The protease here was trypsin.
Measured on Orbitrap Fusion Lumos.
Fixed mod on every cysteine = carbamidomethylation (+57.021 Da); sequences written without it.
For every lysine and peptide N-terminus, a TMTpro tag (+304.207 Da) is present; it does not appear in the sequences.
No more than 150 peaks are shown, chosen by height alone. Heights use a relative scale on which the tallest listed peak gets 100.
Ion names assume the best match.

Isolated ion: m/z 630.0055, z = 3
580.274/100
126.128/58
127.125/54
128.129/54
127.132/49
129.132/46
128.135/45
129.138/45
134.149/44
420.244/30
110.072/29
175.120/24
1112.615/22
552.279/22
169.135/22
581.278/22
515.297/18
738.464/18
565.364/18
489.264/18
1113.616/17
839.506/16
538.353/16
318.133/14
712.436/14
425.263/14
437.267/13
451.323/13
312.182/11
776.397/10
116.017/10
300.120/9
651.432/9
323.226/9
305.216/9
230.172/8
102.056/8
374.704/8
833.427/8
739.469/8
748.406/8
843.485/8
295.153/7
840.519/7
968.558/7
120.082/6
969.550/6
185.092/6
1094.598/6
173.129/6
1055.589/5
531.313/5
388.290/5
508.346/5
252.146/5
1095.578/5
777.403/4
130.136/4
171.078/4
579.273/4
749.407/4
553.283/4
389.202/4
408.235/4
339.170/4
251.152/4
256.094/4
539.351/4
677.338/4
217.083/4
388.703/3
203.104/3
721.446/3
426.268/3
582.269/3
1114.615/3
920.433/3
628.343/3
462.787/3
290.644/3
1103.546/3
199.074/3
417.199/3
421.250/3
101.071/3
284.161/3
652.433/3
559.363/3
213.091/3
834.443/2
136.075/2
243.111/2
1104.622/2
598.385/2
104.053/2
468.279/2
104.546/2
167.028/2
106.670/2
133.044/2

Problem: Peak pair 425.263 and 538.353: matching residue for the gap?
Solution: The observed gap, 113.090, agrees with the residue mass of leucine or isoleucine (L/I), 113.084.

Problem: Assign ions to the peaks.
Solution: E immonium at 102.056, H immonium at 110.072, tag reporter at 126.128, tag reporter at 127.125, tag reporter at 127.132, tag reporter at 128.129, tag reporter at 128.135, tag reporter at 129.132, tag reporter at 129.138, tag reporter at 130.136, C(cam) immonium at 133.044, tag reporter at 134.149, y1 at 175.120, int(SE-H2O) at 199.074, int(SE) at 217.083, int(IH) at 251.152, y2-NH3 at 295.153, int(SET-H2O) at 300.120, whole tag at 305.216, y2 at 312.182, int(SET) at 318.133, y3-NH3 at 408.235, b1 at 420.244, b1 isotope at 421.250, y3 at 425.263, y3 isotope at 426.268, y4 at 538.353, y4 isotope at 539.351, a2 at 552.279, a2 isotope at 553.283, b2 at 580.274, b2 isotope at 581.278, y5 at 651.432, y5 isotope at 652.433, b3 at 677.338, y6-NH3 at 721.446, y6 at 738.464, y6 isotope at 739.469, a4 at 748.406, a4 isotope at 749.407, b4 at 776.397, b4 isotope at 777.403, b5 at 833.427, y7 at 839.506, y8 at 968.558, y9 at 1055.589, y10-H2O at 1094.598, y10-NH3 at 1095.578, y10 at 1112.615, y10 isotope at 1113.616, y10 2nd isotope at 1114.615

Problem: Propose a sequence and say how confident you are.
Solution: DCPVGSETSLIIHR, probability 0.99